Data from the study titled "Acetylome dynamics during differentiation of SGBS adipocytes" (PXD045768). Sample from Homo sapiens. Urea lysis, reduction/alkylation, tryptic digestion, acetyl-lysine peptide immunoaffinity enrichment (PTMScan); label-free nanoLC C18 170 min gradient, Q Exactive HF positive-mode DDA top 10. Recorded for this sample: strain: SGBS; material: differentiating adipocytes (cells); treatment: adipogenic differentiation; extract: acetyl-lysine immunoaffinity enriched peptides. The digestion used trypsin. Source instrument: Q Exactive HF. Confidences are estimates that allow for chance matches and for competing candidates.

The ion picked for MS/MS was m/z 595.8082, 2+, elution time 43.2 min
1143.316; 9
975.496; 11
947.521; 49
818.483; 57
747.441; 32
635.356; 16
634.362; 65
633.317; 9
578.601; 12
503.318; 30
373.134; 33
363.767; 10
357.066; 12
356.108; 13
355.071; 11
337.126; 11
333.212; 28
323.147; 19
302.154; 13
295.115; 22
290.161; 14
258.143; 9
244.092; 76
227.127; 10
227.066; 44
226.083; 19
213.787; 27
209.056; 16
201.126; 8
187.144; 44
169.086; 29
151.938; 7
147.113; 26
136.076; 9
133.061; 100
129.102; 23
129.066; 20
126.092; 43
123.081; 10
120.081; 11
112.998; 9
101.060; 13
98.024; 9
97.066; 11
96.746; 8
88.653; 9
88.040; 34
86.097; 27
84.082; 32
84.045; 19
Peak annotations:
ion	m/z
b2	244.092
y5	634.362
y7	818.483
y8	947.521
b2-NH3	227.066
K(ac)-NH3 immonium	126.092
a1	88.040
b3	373.134
K-NH3 immonium	84.082
y6	747.441
y4	503.318
y3	333.212
L/I immonium	86.097
y1	147.113
y1-H2O	129.102
E-H2O immonium	84.045
b2-H2O	226.083
b3-NH3	356.108
internal MK[Acetyl]	302.154
internal K[Acetyl]S	258.143
Possible identities:
- DQEALMK[Acetyl]SVK - 99%
Elemental formula: C50H87N13O18S
Calculated mass: 1189.6013 Da
Precursor mass error: +0.5 ppm
Matched intensity: 57%
Bond coverage: 7 of 9
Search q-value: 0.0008
Taxon: Homo sapiens
Residues whose order the peaks leave open: D1-Q2, S8-V9